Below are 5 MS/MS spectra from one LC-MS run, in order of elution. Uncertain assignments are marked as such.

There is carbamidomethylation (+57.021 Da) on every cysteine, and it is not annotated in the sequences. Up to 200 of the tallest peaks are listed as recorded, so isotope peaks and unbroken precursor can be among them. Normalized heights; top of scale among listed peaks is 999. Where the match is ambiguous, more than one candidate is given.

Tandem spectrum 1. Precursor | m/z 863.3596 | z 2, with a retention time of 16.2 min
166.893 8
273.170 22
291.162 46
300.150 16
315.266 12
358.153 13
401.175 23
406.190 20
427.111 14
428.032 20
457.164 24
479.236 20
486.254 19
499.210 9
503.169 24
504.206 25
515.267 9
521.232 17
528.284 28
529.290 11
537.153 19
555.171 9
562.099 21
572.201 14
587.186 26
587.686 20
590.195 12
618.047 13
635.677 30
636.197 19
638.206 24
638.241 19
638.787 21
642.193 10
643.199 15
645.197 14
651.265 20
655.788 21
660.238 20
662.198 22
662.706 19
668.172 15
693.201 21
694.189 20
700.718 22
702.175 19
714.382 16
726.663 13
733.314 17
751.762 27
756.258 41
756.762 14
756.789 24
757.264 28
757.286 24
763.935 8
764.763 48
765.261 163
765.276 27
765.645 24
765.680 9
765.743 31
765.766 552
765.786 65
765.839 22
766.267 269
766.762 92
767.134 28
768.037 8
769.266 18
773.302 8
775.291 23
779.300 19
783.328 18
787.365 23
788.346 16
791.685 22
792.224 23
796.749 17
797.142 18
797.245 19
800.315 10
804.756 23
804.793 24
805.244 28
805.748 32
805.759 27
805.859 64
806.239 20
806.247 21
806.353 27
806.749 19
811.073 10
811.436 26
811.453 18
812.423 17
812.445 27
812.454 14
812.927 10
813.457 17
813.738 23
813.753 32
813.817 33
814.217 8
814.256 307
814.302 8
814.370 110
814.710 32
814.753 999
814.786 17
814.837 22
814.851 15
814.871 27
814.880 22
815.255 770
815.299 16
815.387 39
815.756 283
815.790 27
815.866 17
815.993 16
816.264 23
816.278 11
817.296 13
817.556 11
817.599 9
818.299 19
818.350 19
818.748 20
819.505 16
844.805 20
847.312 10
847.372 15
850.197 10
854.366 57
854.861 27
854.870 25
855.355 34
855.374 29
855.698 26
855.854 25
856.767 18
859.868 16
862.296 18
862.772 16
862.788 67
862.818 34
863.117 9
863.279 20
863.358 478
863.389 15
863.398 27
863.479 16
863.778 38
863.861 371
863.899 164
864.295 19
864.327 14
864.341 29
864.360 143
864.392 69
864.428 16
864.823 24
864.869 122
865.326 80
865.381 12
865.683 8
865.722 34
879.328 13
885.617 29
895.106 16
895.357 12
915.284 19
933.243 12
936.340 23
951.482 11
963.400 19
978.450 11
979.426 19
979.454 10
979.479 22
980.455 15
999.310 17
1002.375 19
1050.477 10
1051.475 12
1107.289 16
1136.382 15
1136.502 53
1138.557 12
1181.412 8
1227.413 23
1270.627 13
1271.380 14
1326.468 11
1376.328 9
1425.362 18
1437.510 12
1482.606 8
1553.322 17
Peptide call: QDDGSSSAS(+79.97)PSVQGAPR
Chance of being right: 75%
Not ruled out: QDDGSSS(+79.97)ASPSVQGAPR, 10%
The fragments leave the site open.
Peak identities, assuming the first:
| m/z | ion |
|---|---|
| 503.17 | b5 |
| 528.28 | y5 |
| 529.29 | y5 M+1 |
| 590.20 | b6 |
| 655.79 | y13++ |
| 714.38 | y7 |
| 811.44 | y8 |
| 812.45 | y8 M+1 |
| 814.37 | p-H3PO4++ |
| 817.30 | b9-H3PO4 |
| 1136.50 | y11 |
| 1326.47 | b13 |
| 1437.51 | b15-NH3 |
| 1482.61 | y15 |

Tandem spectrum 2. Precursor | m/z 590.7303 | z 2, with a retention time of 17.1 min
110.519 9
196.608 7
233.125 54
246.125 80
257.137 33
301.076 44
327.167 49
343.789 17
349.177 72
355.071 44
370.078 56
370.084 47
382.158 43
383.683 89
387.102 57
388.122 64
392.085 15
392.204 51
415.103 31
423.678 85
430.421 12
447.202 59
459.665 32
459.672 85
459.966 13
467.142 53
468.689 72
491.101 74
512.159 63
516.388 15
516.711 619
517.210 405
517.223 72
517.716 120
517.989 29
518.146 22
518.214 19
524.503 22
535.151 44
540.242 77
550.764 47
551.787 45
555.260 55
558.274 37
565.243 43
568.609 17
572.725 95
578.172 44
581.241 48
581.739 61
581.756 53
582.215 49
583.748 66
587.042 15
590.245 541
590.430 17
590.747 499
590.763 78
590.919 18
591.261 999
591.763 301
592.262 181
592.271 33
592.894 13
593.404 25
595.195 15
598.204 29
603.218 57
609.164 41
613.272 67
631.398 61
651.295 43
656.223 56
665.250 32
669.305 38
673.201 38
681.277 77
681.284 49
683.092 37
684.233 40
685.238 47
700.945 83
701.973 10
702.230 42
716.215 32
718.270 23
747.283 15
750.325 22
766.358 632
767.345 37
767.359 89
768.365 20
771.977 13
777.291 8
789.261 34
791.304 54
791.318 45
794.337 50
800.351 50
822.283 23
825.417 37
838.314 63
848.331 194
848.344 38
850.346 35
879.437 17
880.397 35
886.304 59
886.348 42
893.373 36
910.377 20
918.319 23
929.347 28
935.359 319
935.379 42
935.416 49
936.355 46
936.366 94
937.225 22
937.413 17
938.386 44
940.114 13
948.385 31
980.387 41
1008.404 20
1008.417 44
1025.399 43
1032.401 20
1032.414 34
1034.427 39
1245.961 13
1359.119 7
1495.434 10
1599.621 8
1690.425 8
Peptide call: Y(+79.97)GNPNYGGMK
Chance of being right: 99%
Not ruled out: none close
Peak identities:
| m/z | ion |
|---|---|
| 383.68 | y7++ |
| 387.10 | a3 |
| 392.20 | y4 |
| 415.10 | b3 |
| 512.16 | b4 |
| 555.26 | y5 |
| 582.22 | p-NH3++ |
| 609.16 | b5-NH3 |
| 669.31 | y6 |
| 766.36 | y7 |
| 767.36 | y7 M+1 |
| 768.37 | y7 M+2 |
| 789.26 | b6 |
| 880.40 | y8 |
| 937.41 | y9 |

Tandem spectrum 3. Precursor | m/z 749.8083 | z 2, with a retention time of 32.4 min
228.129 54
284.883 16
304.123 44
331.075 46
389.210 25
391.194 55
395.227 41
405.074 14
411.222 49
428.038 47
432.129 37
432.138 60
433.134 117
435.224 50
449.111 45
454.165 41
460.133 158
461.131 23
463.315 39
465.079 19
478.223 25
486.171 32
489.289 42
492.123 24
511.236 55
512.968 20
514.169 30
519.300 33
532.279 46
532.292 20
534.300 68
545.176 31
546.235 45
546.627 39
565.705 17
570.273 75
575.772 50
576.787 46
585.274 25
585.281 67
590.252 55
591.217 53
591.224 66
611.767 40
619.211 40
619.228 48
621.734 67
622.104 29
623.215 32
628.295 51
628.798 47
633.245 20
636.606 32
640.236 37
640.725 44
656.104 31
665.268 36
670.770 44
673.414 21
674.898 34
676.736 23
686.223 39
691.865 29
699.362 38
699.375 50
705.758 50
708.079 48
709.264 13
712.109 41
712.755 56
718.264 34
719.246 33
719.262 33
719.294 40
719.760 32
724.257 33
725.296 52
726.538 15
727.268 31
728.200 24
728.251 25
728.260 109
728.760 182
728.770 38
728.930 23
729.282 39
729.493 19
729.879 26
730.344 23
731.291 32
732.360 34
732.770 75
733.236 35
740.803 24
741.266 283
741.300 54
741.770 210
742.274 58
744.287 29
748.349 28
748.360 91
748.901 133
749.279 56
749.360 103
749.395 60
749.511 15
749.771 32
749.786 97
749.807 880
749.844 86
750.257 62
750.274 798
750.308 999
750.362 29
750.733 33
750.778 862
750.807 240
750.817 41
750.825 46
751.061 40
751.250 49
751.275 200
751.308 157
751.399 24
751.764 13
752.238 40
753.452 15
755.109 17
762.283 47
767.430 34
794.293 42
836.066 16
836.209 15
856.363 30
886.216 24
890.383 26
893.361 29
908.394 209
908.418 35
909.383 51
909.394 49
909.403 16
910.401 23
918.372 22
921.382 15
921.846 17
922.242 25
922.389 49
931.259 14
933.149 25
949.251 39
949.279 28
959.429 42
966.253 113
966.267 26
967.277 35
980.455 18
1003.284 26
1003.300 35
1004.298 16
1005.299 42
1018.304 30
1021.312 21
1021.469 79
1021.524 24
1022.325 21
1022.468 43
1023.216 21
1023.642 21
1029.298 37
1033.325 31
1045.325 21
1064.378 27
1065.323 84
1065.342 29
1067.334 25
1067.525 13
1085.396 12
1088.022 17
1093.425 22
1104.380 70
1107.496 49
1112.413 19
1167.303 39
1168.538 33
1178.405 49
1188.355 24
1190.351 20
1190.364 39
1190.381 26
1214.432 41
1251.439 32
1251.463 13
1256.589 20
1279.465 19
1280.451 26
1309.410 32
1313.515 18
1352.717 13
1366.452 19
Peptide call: Y(+79.97)SFLCSEHFTK
Chance of being right: 99%
Not ruled out: none close
Peak identities:
| m/z | ion |
|---|---|
| 331.08 | b2 |
| 395.23 | y3 |
| 460.13 | b3-H2O |
| 511.24 | y8++ |
| 532.28 | y4 |
| 575.77 | y9-H2O++ |
| 591.22 | b4 |
| 628.30 | y10++ |
| 628.80 | y10++ M+1 |
| 730.34 | y6-H2O |
| 733.24 | b5-H2O |
| 740.80 | p-H2O++ |
| 741.30 | p-NH3++ |
| 749.81 | p++ |
| 890.38 | y7-H2O |
| 908.39 | y7 |
| 909.39 | y7 M+1 |
| 910.40 | y7 M+2 |
| 1021.47 | y8 |
| 1022.47 | y8 M+1 |
| 1104.38 | b8 |
| 1168.54 | y9 |
| 1251.44 | b9 |

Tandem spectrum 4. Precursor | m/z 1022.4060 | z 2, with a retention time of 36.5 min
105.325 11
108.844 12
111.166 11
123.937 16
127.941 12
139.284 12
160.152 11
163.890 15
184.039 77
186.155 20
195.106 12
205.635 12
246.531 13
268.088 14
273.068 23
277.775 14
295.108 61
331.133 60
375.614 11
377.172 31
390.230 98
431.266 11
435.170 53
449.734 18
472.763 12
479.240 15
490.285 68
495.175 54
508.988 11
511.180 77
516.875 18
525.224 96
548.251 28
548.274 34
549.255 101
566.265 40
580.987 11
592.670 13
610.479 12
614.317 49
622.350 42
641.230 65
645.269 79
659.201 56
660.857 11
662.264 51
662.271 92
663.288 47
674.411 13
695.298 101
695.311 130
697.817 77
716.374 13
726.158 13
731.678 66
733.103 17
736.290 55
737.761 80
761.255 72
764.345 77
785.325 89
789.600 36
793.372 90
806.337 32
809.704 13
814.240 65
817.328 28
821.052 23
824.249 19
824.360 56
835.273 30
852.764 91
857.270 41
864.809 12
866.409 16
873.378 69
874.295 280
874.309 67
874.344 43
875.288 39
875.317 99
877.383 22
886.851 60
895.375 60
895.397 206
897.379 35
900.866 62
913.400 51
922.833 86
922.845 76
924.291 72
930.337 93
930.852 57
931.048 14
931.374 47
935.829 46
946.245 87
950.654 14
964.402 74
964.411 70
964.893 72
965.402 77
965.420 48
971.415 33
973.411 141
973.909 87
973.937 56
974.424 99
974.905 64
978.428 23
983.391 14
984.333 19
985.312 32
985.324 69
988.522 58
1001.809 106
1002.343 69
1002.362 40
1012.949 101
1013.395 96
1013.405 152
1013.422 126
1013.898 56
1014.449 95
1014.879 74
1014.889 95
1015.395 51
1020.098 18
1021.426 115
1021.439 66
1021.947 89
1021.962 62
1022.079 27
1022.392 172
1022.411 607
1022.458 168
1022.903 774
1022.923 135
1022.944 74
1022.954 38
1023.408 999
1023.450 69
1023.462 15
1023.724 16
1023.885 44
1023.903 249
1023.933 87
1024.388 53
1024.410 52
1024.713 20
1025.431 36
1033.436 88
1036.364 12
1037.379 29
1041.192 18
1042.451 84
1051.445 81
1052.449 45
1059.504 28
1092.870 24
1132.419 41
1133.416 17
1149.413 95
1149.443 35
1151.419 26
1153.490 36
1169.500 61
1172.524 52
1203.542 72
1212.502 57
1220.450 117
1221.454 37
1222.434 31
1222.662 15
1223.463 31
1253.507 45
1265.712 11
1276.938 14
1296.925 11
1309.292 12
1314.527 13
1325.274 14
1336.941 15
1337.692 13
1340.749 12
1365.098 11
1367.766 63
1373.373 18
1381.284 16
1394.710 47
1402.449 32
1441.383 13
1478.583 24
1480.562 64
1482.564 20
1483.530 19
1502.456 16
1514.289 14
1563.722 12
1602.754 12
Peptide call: ALSMYEEAFQNTS(+79.97)DSDR
Chance of being right: 75%
Not ruled out: ALSMYEEAFQNTSDS(+79.97)DR, 20%
The fragments leave the site open.
Peak identities, assuming the first:
| m/z | ion |
|---|---|
| 377.17 | y3 |
| 511.18 | int SMYE |
| 548.25 | b5-H2O |
| 566.27 | b5 |
| 659.20 | y5 |
| 662.27 | y6-H3PO4 |
| 695.31 | b6 |
| 806.34 | b7-H2O |
| 824.36 | b7 |
| 857.27 | y7-NH3 |
| 874.30 | y7 |
| 877.38 | b8-H2O |
| 895.40 | b8 |
| 930.34 | y15++ |
| 973.41 | p-H3PO4++ |
| 973.91 | p-H3PO4++ M+1 |
| 984.33 | y8-H2O |
| 985.32 | y8-NH3 |
| 1002.34 | y8 |
| 1013.40 | p-H2O++ |
| 1013.90 | p-H2O++ M+1 |
| 1042.45 | b9 |
| 1051.45 | y9-H3PO4 |
| 1052.45 | y9-H3PO4 M+1 |
| 1149.41 | y9 |
| 1153.49 | b10-NH3 |
| 1220.45 | y10 |
| 1221.45 | y10 M+1 |

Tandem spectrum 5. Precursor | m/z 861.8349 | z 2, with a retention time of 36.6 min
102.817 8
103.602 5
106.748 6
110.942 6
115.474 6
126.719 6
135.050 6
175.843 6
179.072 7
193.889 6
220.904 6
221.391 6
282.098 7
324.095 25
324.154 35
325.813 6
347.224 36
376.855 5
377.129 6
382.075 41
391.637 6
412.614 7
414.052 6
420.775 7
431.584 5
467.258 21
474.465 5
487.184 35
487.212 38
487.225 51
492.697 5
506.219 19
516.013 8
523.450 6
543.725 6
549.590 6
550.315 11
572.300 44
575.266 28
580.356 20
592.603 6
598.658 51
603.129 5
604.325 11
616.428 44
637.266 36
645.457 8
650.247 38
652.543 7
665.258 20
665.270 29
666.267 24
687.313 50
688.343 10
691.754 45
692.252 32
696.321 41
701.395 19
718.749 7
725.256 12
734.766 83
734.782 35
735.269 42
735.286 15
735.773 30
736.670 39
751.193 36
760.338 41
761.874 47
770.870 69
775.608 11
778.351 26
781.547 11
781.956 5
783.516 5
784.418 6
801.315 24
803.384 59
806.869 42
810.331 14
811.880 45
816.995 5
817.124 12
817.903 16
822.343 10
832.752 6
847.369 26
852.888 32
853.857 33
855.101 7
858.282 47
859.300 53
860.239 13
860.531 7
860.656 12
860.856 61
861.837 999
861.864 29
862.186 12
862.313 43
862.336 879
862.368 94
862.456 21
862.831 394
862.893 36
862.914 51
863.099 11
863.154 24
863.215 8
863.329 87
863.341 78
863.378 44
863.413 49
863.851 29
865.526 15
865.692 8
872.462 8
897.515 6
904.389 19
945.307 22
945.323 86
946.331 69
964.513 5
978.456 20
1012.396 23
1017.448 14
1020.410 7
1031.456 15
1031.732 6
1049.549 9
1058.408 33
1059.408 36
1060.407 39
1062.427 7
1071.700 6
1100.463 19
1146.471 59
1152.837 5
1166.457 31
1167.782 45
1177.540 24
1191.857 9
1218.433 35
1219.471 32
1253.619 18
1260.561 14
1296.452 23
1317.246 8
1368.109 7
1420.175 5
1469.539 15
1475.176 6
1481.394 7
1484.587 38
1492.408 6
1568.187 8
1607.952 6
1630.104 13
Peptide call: (+42.01)-ETSS(+79.97)MLSSLNDECK
Chance of being right: 20%
Not ruled out: (+42.01)-ETSSMLSS(+79.97)LNDECK, 10%; (+42.01)-ETSSMLS(+79.97)SLNDECK, 10%; (+42.01)-ETS(+79.97)SMLSSLNDECK, 10%
The fragments leave the site open.
Peak identities, assuming the first:
| m/z | ion |
|---|---|
| 665.26 | y5 |
| 760.34 | y6-H2O |
| 778.35 | y6 |
| 847.37 | y7-H2O |
| 858.28 | b7 |
| 861.84 | p++ |
| 945.32 | b8 |
| 946.33 | b8 M+1 |
| 1058.41 | b9 |
| 1059.41 | b9 M+1 |
| 1060.41 | b9 M+2 |

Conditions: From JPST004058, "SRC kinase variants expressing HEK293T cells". The sample was prepared from Homo sapiens. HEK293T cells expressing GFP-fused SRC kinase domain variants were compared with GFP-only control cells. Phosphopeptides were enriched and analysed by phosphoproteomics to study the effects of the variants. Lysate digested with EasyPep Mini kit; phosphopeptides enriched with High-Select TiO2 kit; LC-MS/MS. Sample conditions: strain: HEK293T; material: cell lysate; extract: TiO2 phosphopeptide enrichment. Proteins were subjected to digestion with trypsin.